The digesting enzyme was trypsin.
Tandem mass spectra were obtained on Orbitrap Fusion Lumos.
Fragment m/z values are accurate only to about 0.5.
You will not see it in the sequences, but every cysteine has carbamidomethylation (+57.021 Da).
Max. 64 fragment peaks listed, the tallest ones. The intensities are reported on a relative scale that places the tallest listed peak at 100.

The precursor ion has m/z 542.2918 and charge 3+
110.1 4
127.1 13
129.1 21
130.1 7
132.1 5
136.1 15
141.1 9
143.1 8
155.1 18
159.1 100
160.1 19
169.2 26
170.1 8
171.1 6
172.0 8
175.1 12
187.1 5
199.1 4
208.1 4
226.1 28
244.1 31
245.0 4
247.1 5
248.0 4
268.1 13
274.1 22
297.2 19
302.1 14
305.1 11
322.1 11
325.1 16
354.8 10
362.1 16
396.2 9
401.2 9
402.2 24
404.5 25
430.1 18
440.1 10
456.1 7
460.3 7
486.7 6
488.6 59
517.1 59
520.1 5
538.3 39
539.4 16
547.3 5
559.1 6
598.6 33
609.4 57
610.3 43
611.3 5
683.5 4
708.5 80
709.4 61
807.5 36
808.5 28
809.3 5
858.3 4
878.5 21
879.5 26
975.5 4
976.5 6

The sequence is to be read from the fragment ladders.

From precursor m/z 542.2918 and charge 3+, the neutral mass comes to 1623.854 Da.

y series, C-terminal end first, starting from the mass of water plus a proton (19.018):
y1 175.1: +156.1 = R
y3 401.2: +226.1 = a gap that fits E + P, or L/I + L/I (order open)
y4 538.3: +137.1 = H
y5 609.4: +71.1 = A
y6 708.5: +99.1 = V
y7 807.5: +99.0 = V
y8 878.5: +71.0 = A
y9 975.5: +97.0 = P
Gap from the last y ion to MH+: 649.4 = a gap (residues unknown)

b ions, from the N-terminus, starting at a proton (1.007):
b 129.1: +128.1 = a gap that fits K/Q, or A + G (order open)
b 244.1: +115.0 = D
b 430.1: +186.0 = W

Given the precursor mass, the b ion at 430.1 and the y ion at 975.5 break bonds that are 220.3 apart: a gap that fits G + Y (order open)

Together the steps give (128.1 Da)DW(220.3 Da)PAVVAH(226.1 Da)R, with each open stretch written as its mass.

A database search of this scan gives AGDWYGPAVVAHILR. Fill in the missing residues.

The gap of 128.1 is AG, calculated 128.059.
The gap of 220.3 is YG, calculated 220.085.
The gap of 226.1 is IL, calculated 226.168.
Whole peptide: calculated 1623.852 Da, measured 1623.854.

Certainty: secure
Matched peaks: 175.1 is y1 | 401.2 is y3 | 538.3 is y4 | 609.4 is y5 | 305.1 is y5²⁺ | 708.5 is y6 | 354.8 is y6²⁺ | 807.5 is y7 | 404.5 is y7²⁺ | 878.5 is y8 | 440.1 is y8²⁺ | 975.5 is y9 | 488.6 is y9²⁺ | 517.1 is y10²⁺ | 598.6 is y11²⁺ | 129.1 is b2 | 244.1 is b3 | 430.1 is b4 | 226.1 is b3-H2O | 402.2 is a4 | 110.1 is imm(H) | 136.1 is imm(Y) | 159.1 is imm(W) | 539.4 is y4 M+1